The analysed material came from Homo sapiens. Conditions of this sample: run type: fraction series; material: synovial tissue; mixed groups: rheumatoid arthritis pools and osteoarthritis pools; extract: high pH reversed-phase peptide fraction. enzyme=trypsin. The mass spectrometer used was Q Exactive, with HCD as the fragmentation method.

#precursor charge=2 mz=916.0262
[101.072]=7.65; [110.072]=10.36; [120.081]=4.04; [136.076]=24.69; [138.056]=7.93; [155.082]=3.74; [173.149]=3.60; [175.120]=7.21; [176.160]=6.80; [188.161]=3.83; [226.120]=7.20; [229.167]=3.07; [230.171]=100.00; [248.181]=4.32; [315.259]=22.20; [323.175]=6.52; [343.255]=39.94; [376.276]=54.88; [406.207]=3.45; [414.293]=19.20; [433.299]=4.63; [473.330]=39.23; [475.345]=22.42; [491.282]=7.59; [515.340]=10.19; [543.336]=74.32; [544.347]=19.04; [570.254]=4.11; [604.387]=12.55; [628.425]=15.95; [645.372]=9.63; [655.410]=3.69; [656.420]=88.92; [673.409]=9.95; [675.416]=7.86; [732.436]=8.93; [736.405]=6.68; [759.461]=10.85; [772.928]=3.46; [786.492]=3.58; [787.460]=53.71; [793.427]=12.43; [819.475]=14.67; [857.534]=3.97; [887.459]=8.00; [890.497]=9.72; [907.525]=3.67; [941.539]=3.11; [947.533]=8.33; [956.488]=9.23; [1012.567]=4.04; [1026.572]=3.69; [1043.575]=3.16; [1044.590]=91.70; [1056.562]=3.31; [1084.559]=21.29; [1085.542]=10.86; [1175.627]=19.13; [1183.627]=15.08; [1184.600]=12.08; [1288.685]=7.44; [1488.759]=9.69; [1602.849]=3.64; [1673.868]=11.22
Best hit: (tmt)-IAELMPGASGAEVK(tmt)
ID confidence: very strong, 99%
Modifications: a TMT 6/10/11-plex tag on the N-terminus and a TMT 6/10/11-plex tag on K14
Error: +2.8 ppm
Backbone bonds with an ion: 13 of 13
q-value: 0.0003
Species: Homo sapiens
Measured neutral mass: 1830.038 Da
Stretches of unproven order: none
Peak assignments: int PG = 155.082 | int PGA = 226.120 | whole tag = 230.171 | a1 = 315.259 | b1 = 343.255 | y1 = 376.276 | b2 = 414.293 | y2 = 475.345 | a3 = 515.340 | b3 = 543.336 | y3 = 604.387 | a4 = 628.425 | b4 = 656.420 | y4 = 675.416 | y5 = 732.436 | a5 = 759.461 | b5 = 787.460 | y6 = 819.475 | p-NH3^2+ = 907.525 | b7 = 941.539 | y8 = 947.533 | b8 = 1012.567 | y9-H2O = 1026.572 | y9 = 1044.590 | y10 = 1175.627